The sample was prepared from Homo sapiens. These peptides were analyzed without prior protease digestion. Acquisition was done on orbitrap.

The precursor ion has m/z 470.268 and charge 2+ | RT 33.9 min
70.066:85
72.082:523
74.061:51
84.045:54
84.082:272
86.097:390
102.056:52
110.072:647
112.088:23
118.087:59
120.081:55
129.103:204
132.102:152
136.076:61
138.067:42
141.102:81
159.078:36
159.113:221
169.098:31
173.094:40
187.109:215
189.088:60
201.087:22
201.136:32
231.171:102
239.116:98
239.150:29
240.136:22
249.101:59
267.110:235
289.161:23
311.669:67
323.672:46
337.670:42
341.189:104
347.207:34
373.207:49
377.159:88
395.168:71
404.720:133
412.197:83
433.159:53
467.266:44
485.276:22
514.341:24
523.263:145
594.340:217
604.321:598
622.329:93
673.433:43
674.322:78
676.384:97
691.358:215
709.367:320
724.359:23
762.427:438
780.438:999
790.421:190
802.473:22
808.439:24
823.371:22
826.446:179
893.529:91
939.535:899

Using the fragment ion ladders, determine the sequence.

The precursor, m/z 470.268 with charge state 2+, has neutral mass 938.521 Da.

The y series is read from the C-terminus and starts from water plus a proton (19.018):
y1 132.102: +113.084 = L/I
y2 231.171: +99.069 = V
y(n) 673.433: +442.262 = an open gap
y(n) 802.473: +129.040 = E
MH+ exceeds the last y ion by 137.06, corresponding to H

b ladder as read from the N-terminus, with a proton (1.007) as the base:
b2 267.110: +266.103 = perhaps E + H (order unknown)
b3 395.168: +128.058 = Q
b4 523.263: +128.095 = K
b5 622.329: +99.066 = V
b6 709.367: +87.038 = S
b7 808.439: +99.072 = V
From the last b ion to the whole peptide (MH+, less water): 113.08 = L/I

The match is the peptide HEQKVSVI. Its calculated mass is 938.519 Da. Caveat: nothing in these steps tells L from I.

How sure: 99%
Fragment annotation: imm V at 72.082 | imm E-18 at 84.045 | imm K-17 at 84.082 | imm L/I at 86.097 | imm E at 102.056 | imm H at 110.072 | y1 at 132.102 | internal VS-28 at 159.113 | internal VS-18 at 169.098 | internal VS at 187.109 | y2 at 231.171 | a2 at 239.116 | b2-18 at 249.101 | b2 at 267.110 | b5^2 at 311.669 | b3-18 at 377.159 | b3 at 395.168 | b7^2 at 404.720 | internal EQKV at 485.276 | b4 at 523.263 | a5 at 594.340 | b5-18 at 604.321 | b5 at 622.329 | y6 at 673.433 | b6-18 at 691.358 | b6 at 709.367 | a7 at 780.438 | b7-18 at 790.421 | y7 at 802.473 | b7 at 808.439